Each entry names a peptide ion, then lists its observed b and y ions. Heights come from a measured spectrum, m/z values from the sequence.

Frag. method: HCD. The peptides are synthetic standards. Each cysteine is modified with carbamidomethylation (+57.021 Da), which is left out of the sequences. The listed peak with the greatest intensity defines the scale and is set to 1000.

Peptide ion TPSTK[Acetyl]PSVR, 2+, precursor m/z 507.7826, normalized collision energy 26
    175.119;40 y1
    199.108;210 b2
    286.140;60 b3
    314.692;50 y5^2
    361.219;20 y3
    365.216;30 y6^2
    387.187;40 b4
    408.732;150 y7^2
    457.259;1000 y8^2
    458.272;710 y4
    557.293;110 b5
    628.378;190 y5
    729.425;230 y6
    816.457;510 y7
    913.510;40 y8

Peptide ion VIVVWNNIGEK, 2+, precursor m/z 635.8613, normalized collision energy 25
    147.113;20 y1
    213.160;960 b2
    276.155;10 y2
    312.228;620 b3
    333.177;90 y3
    411.297;140 b4
    430.717;90 y7^2
    446.261;20 y4
    480.251;50 y8^2
    529.785;150 y9^2
    560.304;60 y5
    586.327;30 y10^2
    597.376;30 b5
    674.347;250 y6
    860.426;1000 y7
    938.546;10 b8
    959.495;760 y8
    1058.563;970 y9
    1171.647;30 y10

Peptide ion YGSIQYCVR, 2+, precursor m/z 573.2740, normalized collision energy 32
    175.119;130 y1
    221.092;310 b2
    274.187;50 y2
    308.124;290 b3
    363.174;20 y5^2
    419.716;20 y6^2
    421.208;20 b4
    434.218;170 y3
    597.281;620 y4
    725.340;1000 y5
    838.424;240 y6
    925.456;320 y7
    982.477;490 y8

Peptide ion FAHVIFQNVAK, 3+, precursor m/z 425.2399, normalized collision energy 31
    147.113;560 y1
    159.113;10 y3^2
    216.134;30 y4^2
    218.150;550 y2
    219.113;30 b2
    280.164;30 y5^2
    284.666;20 b5^2
    317.218;180 y3
    353.698;30 y6^2
    356.172;1000 b3
    358.200;30 b6^2
    410.240;20 y7^2
    431.261;510 y4
    455.240;930 b4
    528.303;20 y9^2
    559.320;310 y5
    563.822;20 y10^2
    568.324;650 b5
    706.388;250 y6
    715.393;160 b6
    819.472;60 y7
    843.451;40 b7
    918.541;30 y8
    957.494;30 b8

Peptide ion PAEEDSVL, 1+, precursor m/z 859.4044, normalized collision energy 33
    169.097;530 b2
    231.170;20 y2
    298.140;920 b3
    318.202;20 y3
    427.182;800 b4
    542.209;1000 b5
    629.241;550 b6
    728.310;140 b7

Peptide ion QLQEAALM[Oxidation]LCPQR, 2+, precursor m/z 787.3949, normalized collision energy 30
    175.119;210 y1
    242.150;340 b2
    303.178;40 y2
    370.208;210 b3
    400.230;1000 y3
    467.236;40 y7^2
    499.251;80 b4
    560.261;610 y4
    570.288;90 b5
    641.325;100 b6
    673.345;520 y5
    723.366;40 y12^2
    754.409;30 b7
    820.380;570 y6
    933.464;740 y7
    1004.502;840 y8
    1075.539;600 y9
    1204.581;490 y10
    1332.640;480 y11

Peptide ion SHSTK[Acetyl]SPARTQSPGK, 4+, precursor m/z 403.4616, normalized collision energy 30
    147.113;80 y1
    204.134;70 y2
    225.098;280 b2
    292.145;70 b5^2
    301.187;210 y3
    312.130;100 b3
    314.510;130 y9^3
    335.661;100 b6^2
    387.217;10 y7^2
    388.219;50 y4
    413.178;50 b4
    422.735;120 y8^2
    471.262;1000 y9^2
    514.778;300 y10^2
    583.283;90 b5
    670.315;20 b6
    773.426;10 y7
    844.464;20 y8

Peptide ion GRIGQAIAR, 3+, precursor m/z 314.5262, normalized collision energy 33
    175.119;680 y1
    180.124;20 y3^2
    214.130;300 b2
    246.156;1000 y2
    327.214;70 b3
    359.240;490 y3
    384.235;240 b4
    430.277;340 y4
    512.294;230 b5
    583.331;110 b6

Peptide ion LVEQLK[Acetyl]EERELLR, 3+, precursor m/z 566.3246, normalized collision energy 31
    175.119;20 y1
    213.160;70 b2
    408.240;20 y6^2
    472.762;40 y7^2
    557.814;80 y8^2
    614.356;100 y9^2
    678.386;160 y10^2
    742.907;1000 y11^2
    792.441;220 y12^2

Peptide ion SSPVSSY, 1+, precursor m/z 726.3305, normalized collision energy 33
    175.071;170 b2
    182.081;250 y1
    269.113;130 y2
    272.124;260 b3
    356.145;220 y3
    371.193;430 b4
    455.214;60 y4
    552.266;1000 y5

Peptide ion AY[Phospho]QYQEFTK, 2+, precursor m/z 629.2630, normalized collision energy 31
    147.113;200 y1
    248.160;330 y2
    315.074;1000 b2
    395.229;320 y3
    443.133;500 b3
    524.271;360 y4
    606.196;110 b4
    652.330;350 y5
    734.255;30 b5
    815.393;820 y6
    863.297;50 b6
    943.452;470 y7
    1186.482;120 y8

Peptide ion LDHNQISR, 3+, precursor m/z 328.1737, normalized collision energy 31
    175.119;370 y1
    240.614;20 b4^2
    262.151;1000 y2
    366.177;110 b3
    375.235;260 y3
    377.701;210 y6^2
    435.215;170 y7^2
    480.220;100 b4
    503.294;160 y4
    608.279;70 b5
    617.337;520 y5

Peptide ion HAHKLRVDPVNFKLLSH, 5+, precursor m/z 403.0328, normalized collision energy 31
    156.077;760 y1
    173.585;90 b3^2
    209.103;410 b2
    235.142;10 y4^2
    237.632;120 b4^2
    243.109;520 y2
    248.486;20 b6^3
    286.833;10 y7^3
    294.174;20 b5^2
    299.190;30 y5^2
    319.855;1000 y8^3
    346.162;60 b3
    352.206;260 y9^3
    356.193;250 y3
    372.225;30 b6^2
    372.724;50 y6^2
    385.224;30 b10^3
    421.759;20 b7^2
    423.239;30 b11^3
    423.571;30 y11^3
    429.745;70 y7^2
    469.277;340 y4
    472.262;10 b12^3
    474.257;10 b4
    479.279;440 y8^2
    513.300;40 y13^3
    527.806;440 y9^2
    552.655;10 b14^3
    555.998;10 y14^3
    577.333;230 b10^2
    597.372;100 y5
    634.355;220 b11^2
    634.854;150 y11^2
    707.889;30 b12^2
    744.440;40 y6
    858.483;50 y7
    957.538;50 b8

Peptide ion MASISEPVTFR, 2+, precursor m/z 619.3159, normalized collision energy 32
    175.119;80 y1
    203.085;360 b2
    290.117;360 b3
    310.182;70 y5^2
    322.187;40 y2
    403.201;10 b4
    423.235;60 y3
    490.233;10 b5
    522.303;20 y4
    619.356;1000 y5
    748.399;190 y6
    835.431;960 y7
    948.515;150 y8
    1035.547;380 y9
    1106.584;100 y10